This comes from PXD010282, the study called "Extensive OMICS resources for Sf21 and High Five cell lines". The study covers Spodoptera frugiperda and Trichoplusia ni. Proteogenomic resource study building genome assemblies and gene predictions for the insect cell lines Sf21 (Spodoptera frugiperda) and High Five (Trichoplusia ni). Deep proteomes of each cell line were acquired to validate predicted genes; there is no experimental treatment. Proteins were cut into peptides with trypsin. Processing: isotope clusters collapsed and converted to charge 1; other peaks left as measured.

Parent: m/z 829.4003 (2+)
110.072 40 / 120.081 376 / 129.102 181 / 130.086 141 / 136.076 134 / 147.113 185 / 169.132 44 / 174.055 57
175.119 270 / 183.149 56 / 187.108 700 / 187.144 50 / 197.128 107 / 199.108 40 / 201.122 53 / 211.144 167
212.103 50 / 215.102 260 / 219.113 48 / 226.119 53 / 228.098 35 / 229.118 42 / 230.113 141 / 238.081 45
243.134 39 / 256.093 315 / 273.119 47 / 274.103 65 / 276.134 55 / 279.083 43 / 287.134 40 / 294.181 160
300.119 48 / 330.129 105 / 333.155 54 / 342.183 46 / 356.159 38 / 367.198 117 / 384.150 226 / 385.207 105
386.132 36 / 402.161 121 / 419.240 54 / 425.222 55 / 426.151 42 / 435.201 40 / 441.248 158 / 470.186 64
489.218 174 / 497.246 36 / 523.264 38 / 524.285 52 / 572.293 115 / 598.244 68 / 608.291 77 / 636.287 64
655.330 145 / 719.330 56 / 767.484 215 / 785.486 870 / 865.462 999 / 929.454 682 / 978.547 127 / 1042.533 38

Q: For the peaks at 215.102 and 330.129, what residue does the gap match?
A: The interval measures 115.027 and matches aspartate (D), residue mass 115.027.

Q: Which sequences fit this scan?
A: DVDGTQIPIM[+15.9949]MFFK
Confidence in the match: very likely, 95%
Could also be: none close

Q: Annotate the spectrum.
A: 147.113 is y_1, 294.181 is y_2, 441.248 is y_3, 572.293 is y_4, 719.330 is y_5, 929.454 is y_7, 1042.533 is y_8, 215.102 is b_2, 330.129 is b_3, 129.102 is y_1-H2O, 130.086 is y_1-NH3, 655.330 is y_5-CH4SO, 865.462 is y_7-CH4SO, 978.547 is y_8-CH4SO, 470.186 is b_5-H2O, 598.244 is b_6-H2O, 187.108 is a_2, 256.093 is internal DGT-H2O, 274.103 is internal DGT, 287.134 is internal GTQ, 402.161 is internal DGTQ, 426.151 is internal M[+15.9949]MF, 489.218 is internal PIM[+15.9949]M, 636.287 is internal PIM[+15.9949]MF, 120.081 is Imm-F

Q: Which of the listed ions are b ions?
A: b2 and b3.

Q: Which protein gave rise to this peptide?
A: Translationally-controlled tumor protein homolog (LOC126911574, V5NCU4, Spodoptera frugiperda), residues 151 to 164; the same sequence is also encoded elsewhere (other genes: 1).

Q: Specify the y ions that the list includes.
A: y1, y2, y3, y4, y5, y7 and y8.

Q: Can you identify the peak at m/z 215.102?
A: m/z: 215.102 | Ion: b_2 | Description: the first 2 residues (DV), charge 1+